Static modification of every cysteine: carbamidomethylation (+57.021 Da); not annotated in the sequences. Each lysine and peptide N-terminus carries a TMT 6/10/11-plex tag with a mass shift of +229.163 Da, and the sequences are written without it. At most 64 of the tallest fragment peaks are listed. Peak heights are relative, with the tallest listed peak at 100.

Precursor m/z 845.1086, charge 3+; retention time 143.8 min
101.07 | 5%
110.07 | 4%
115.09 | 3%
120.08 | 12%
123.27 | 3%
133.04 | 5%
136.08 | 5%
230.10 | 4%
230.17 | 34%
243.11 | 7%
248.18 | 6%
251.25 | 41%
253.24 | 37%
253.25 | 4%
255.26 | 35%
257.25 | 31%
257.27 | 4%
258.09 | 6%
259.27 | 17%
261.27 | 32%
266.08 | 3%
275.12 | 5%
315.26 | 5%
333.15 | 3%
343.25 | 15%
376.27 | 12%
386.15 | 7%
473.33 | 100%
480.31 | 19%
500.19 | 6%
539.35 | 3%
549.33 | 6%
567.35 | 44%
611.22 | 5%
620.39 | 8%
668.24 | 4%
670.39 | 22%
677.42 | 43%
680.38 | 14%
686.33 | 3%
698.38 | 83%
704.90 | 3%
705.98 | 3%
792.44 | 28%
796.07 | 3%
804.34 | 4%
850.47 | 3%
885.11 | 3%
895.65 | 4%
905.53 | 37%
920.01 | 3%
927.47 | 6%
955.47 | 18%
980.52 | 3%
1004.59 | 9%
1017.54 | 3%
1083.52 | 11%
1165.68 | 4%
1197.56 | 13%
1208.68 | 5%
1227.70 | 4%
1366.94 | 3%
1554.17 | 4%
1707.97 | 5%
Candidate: LHSMPCQNQGFVLDGFPK
P(correct): 99%
Calculated monoisotopic mass: 2532.3023 Da
Precursor mass error: +0.7 ppm
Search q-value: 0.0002
Species: Mytilus galloprovincialis
Precursor neutral mass: 2532.304 Da
Order not fixed by the main ion series: P5-C6, G10-F11
Identified fragments: imm. Q 101.07, imm. H 110.07, imm. F 120.08, imm. C(cam) 133.04, internal PC-CO 230.10, cleaved tag 230.17, internal QN 243.11, internal PC 258.09, a1 315.26, internal QGF 333.15, b1 343.25, y1 376.27, internal PCQ 386.15, y2 473.33, b2 480.31, internal PCQN 500.19, a3 539.35, b3-H2O 549.33, b3 567.35, y3 620.39, a4 670.39, y4 677.42, b4-H2O 680.38, b4 698.38, y5 792.44, y6 905.53, a6 927.47, b6 955.47, y7 1004.59, b7 1083.52, b8 1197.56, y9 1208.68

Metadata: The sample material stems from Mytilus galloprovincialis. Conditions of this sample: run type: fraction series; material: gills; mixed conditions: control, solvent control (acetone) and TDCPP 10 µg/L at 7 and 28 days; extract: high pH reversed-phase peptide fraction; fraction: fraction 7. Peptides were generated by digestion with trypsin. The peptides were measured on LTQ Orbitrap Elite.